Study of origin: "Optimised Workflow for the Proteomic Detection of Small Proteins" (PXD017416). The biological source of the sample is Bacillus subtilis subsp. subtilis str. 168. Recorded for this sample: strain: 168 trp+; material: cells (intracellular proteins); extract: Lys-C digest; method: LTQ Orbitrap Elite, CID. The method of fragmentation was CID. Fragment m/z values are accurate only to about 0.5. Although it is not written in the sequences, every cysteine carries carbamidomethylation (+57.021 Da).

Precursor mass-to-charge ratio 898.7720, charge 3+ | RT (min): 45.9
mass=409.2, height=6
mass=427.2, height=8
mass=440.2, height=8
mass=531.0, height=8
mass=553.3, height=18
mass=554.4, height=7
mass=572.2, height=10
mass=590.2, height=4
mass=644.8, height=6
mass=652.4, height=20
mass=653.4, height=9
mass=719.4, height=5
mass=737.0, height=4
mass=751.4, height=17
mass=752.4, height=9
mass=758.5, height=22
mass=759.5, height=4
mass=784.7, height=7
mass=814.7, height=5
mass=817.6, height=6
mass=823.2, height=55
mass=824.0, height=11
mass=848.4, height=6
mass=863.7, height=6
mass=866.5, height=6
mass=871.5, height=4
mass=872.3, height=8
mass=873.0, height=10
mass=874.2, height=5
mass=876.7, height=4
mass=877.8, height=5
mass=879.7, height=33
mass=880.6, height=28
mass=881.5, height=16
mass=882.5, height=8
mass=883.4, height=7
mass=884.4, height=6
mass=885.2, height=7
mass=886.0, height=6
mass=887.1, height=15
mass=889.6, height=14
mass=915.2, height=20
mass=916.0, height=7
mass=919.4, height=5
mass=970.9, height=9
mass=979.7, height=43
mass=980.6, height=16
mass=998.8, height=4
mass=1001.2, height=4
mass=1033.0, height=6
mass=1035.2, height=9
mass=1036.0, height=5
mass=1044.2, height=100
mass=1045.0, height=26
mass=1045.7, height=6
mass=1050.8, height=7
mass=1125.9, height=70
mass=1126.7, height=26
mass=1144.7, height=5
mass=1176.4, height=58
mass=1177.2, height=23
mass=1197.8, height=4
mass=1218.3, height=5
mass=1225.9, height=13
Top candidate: EDVTYEEAIENIDIGGPGM[Oxidation]LRAASK
Posterior probability: 0.85
Alternatives: anything else 0.15
Chemical formula: C114H184N30O43S; Calculated monoisotopic mass: 2693.2854 Da; Precursor error: +3.2 ppm; Bond coverage: 10 of 24; Protein: Bifunctional purine biosynthesis protein PurH (purH, P12048); Location: 113-137; Species: Bacillus subtilis; Measured neutral mass: 2693.294 Da
Peak identities: 644.8 (y13++), 758.5 (y15++), 823.2 (y16++), 879.7 (y17++), 915.2 (y18++), 979.7 (y19++), 1044.2 (y20++), 1125.9 (y21++), 1176.4 (y22++), 1225.9 (y23++), 1035.2 (y20-H2O++), 427.2 (b4-H2O), 848.4 (b7-H2O), 919.4 (b8-H2O)